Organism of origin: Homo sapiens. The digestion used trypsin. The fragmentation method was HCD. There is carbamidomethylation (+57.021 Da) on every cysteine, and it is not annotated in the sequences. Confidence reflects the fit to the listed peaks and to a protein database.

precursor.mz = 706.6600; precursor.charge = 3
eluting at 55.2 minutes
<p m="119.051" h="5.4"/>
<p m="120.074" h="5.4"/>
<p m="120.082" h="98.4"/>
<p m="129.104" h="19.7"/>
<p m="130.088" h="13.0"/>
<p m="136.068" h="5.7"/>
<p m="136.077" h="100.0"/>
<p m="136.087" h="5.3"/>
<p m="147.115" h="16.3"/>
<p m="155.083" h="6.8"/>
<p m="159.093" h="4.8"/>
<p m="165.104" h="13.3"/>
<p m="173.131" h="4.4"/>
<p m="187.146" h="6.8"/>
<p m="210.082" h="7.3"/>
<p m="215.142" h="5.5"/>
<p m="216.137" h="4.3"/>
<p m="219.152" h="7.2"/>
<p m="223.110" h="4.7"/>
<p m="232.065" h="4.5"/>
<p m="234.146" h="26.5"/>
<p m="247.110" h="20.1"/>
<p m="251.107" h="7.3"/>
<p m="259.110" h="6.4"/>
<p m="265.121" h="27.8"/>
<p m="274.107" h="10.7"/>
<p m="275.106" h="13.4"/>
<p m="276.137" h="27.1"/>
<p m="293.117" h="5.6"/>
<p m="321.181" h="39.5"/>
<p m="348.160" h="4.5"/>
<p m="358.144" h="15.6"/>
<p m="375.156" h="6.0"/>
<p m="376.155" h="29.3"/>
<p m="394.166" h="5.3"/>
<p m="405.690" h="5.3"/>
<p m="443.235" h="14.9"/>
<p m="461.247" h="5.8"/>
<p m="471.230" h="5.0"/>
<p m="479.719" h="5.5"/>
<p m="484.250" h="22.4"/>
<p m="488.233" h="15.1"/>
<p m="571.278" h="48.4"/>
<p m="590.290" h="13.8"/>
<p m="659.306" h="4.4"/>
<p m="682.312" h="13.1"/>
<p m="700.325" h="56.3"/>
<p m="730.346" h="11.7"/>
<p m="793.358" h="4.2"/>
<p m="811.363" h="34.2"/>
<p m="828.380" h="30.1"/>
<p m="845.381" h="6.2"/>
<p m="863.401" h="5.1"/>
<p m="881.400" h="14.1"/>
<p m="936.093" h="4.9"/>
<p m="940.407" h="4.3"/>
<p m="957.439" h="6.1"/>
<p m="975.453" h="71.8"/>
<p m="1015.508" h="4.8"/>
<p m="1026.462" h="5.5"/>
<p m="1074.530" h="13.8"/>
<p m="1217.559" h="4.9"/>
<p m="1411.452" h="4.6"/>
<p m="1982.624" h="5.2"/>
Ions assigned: 147.115 is y1 | 234.146 is y2 | 321.181 is y3 | 484.250 is y4 | 571.278 is y5 | 700.325 is y6 | 828.380 is y7 | 975.453 is y8 | 488.233 is y8++ | 1074.530 is y9 | 293.117 is b2 | 394.166 is b3 | 881.400 is b8 | 129.104 is y1-H2O | 130.088 is y1-NH3 | 216.137 is y2-H2O | 682.312 is y6-H2O | 811.363 is y7-NH3 | 405.690 is y7-H2O++ | 957.439 is y8-H2O | 479.719 is y8-NH3++ | 275.106 is b2-H2O | 376.155 is b3-H2O | 590.290 is b5-H2O | 1026.462 is b9-H2O | 265.121 is a2 | 187.146 is TL-CO internal | 215.142 is TL internal | 223.110 is SY-CO internal | 251.107 is SY internal | 274.107 is SAD internal | 276.137 is FQ internal | 375.156 is TSAD internal | 120.082 is imm. F | 136.077 is imm. Y
Best hit: EYTLTSADYVFQESYSSK
Confidence: firm
Modified residues: none; Share of listed intensity explained: 80%; Backbone bonds with an ion: 12 of 17; From protein: Renin (REN, P00797); Location: 342-359; Organism: Homo sapiens; Precursor neutral mass: 2116.958 Da; Order not fixed by the main ion series: E1-Y2, L4-D8